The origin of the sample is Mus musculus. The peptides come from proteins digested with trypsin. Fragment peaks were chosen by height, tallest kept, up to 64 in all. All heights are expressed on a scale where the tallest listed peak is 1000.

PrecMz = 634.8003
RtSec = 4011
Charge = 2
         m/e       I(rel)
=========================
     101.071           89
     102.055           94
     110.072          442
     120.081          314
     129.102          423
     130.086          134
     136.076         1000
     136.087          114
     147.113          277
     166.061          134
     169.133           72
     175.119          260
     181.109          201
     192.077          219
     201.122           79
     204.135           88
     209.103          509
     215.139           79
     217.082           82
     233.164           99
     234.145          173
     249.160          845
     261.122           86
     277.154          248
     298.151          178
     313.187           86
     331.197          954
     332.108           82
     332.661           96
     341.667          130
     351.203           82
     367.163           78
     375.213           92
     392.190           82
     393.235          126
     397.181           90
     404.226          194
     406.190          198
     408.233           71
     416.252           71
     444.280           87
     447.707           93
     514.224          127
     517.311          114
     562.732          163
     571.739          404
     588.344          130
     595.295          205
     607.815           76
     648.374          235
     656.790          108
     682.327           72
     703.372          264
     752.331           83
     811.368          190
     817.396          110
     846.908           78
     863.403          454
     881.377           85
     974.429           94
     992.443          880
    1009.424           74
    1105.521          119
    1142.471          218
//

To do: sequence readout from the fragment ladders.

Precursor m/z 634.8003, charge 2+, neutral mass 1267.586 Da.

y ladder from the C-terminus, baseline water + proton = 19.018:
y1 175.119: +156.101 = R
y3 404.226: +229.107 = possibly Q + T
y4 517.311: +113.085 = L/I
y5 588.344: +71.033 = A
y6 703.372: +115.028 = possibly D
y7 863.403: +160.031 = C(+57.02)
y8 992.443: +129.040 = E
y9 1105.521: +113.078 = L/I
Beyond the last y ion, up to the whole peptide (MH+): 163.07 = Y

The b-ion series, read from the N-terminus, with a start of 1.007 (one proton):
b2 277.154: +276.147 = possibly L/I + Y
b3 406.190: +129.036 = E

Result: YLEC(cam)[115.028 Da]AL[229.107 Da]R, incomplete where a mass is shown. Leu and Ile weigh the same, so both are written L.

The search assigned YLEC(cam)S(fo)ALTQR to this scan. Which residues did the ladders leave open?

- S(fo): calculated 115.027, observed 115.028
- TQ: calculated 229.106, observed 229.107
Calculated mass 1267.587 Da; observed 1267.586 Da.

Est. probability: 90%
Labelled peaks: immonium Q at 101.071 | immonium E at 102.055 | immonium Y at 136.076 | y1 at 175.119 | a2 at 249.160 | b2 at 277.154 | y3 at 404.226 | b3 at 406.190 | y4 at 517.311 | y5 at 588.344 | y6 at 703.372 | y7 at 863.403 | y8-H2O at 974.429 | y8 at 992.443 | y9 at 1105.521